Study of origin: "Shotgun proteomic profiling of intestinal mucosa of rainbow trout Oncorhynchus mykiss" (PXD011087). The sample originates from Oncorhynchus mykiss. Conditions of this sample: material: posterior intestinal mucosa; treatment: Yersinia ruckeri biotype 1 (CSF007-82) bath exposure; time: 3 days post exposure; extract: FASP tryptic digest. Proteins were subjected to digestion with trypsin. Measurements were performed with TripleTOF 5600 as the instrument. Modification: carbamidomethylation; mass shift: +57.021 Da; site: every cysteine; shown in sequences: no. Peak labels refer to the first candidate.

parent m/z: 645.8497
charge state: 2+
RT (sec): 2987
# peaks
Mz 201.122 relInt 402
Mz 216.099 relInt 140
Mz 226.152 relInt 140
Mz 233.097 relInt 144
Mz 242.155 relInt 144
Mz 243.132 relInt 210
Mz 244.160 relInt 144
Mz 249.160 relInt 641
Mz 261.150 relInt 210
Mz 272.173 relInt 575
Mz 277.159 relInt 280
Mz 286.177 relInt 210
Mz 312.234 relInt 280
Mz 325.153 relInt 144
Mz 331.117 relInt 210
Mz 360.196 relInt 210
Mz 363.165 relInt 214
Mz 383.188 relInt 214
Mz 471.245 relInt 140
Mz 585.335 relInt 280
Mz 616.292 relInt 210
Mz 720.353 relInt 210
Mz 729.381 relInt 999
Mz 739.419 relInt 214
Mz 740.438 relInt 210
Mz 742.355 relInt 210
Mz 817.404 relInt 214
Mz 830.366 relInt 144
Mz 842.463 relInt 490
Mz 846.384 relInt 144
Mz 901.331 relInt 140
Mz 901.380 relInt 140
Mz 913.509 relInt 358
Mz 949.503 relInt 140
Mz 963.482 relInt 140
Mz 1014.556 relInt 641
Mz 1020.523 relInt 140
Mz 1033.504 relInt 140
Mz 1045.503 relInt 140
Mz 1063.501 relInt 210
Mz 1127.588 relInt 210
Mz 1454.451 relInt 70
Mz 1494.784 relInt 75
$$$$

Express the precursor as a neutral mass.
1289.685 Da, obtained as 2 × (m/z − 1.00728).

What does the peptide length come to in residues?
11 amino acid residues.

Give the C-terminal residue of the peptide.
It is lysine (K).

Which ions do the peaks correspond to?
y5 616.292
y6 729.381
y7 842.463
y8 913.509
y9 1014.556
b2 277.159
b3-18 360.196
b10-17 1127.588
a2 249.160
internal ITA 286.177
internal IIED 471.245

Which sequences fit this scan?
YITAIIEDQPK 99%

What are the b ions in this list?
b2.

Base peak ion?
Ion y6 is the peak at m/z 729.381: the last 6 residues (IEDQPK), charge 1+.

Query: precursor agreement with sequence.
Computed m/z 645.8506, giving -1.4 ppm error.